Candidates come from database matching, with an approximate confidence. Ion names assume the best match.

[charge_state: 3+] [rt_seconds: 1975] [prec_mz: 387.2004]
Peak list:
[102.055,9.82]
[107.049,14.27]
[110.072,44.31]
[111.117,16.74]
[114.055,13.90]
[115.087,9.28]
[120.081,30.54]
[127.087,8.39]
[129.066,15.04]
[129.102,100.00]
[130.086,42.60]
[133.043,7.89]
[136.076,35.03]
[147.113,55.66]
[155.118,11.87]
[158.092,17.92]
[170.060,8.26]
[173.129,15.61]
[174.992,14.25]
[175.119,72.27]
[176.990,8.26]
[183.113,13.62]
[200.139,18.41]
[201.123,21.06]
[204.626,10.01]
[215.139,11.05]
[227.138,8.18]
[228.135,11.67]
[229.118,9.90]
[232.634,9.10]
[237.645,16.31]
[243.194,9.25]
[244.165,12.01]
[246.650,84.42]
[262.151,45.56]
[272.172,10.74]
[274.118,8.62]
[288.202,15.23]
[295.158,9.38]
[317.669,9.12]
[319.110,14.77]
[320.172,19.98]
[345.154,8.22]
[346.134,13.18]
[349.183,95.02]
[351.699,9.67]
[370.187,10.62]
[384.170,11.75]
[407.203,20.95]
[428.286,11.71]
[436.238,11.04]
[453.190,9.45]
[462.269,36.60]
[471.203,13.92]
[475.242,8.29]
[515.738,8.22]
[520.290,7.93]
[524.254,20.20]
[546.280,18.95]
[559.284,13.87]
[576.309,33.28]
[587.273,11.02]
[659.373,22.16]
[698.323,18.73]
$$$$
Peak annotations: 175.119 is y1, 262.151 is y2, 349.183 is y3, 462.269 is y4, 576.309 is y5, 384.170 is b3, 471.203 is b4, 698.323 is b6, 158.092 is y1-NH3, 559.284 is y5-NH3, 183.113 is b2-CH4SO, 320.172 is b3-CH4SO, 407.203 is b4-CH4SO, 453.190 is b4-H2O, 520.290 is b5-CH4SO, 110.072 is H immonium
ID: M[Oxidation]VHSINLSSR
Estimated probability: 99%
PTMs: oxidation on M1 | Calculated monoisotopic mass: 1158.5815 Da | Precursor mass error: -1.9 ppm | Bond coverage: 7 of 9 | Protein's organism: Mus musculus | Measured neutral mass: 1158.579 Da | Order taken from the database: M1-H3

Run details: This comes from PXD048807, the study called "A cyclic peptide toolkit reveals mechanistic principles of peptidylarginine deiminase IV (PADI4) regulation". The biological material was derived from Mus musculus. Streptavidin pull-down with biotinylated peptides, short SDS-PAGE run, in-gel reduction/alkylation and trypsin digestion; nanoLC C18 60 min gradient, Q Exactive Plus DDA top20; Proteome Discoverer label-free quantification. Sample conditions: strain: E14 mouse embryonic stem cells; material: cell lysate; genotype: stable expression of human PADI4; extract: cyclic peptide pull-down. The peptides result from digestion with trypsin. Spectra were acquired by HCD fragmentation.